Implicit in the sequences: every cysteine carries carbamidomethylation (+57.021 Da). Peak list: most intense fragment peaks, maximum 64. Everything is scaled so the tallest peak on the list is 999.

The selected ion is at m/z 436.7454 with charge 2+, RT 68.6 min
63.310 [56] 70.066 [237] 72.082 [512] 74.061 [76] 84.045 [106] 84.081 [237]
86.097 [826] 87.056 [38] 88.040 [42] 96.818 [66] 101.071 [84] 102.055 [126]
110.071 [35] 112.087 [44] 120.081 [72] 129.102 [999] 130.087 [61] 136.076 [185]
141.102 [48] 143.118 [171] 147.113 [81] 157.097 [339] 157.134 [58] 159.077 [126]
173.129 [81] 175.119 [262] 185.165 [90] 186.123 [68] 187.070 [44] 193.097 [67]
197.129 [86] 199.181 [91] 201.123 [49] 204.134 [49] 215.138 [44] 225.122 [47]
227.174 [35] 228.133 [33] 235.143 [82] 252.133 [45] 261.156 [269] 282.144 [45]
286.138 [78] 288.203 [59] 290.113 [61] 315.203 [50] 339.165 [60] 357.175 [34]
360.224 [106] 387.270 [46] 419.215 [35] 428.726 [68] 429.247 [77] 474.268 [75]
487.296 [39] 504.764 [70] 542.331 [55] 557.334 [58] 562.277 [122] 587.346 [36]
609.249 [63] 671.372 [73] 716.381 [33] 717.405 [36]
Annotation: [(175.119, "y1+ +R"), (288.203, "y2+ +L"), (228.133, "b2+ +QV"), (357.175, "b3+ +E"), (339.165, "b3-H2O+"), (101.071, "a1+"), (72.082, "immonium V"), (84.045, "immonium E-H2O"), (86.097, "immonium L/I"), (102.055, "immonium E"), (112.087, "immonium R-NH3")]
Peptide candidates:
  QVEVELR (prob. 75%)
  none of these (prob. 25%)

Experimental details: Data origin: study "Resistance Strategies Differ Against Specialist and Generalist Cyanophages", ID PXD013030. The protease here was trypsin. These are HCD spectra acquired on Q Exactive.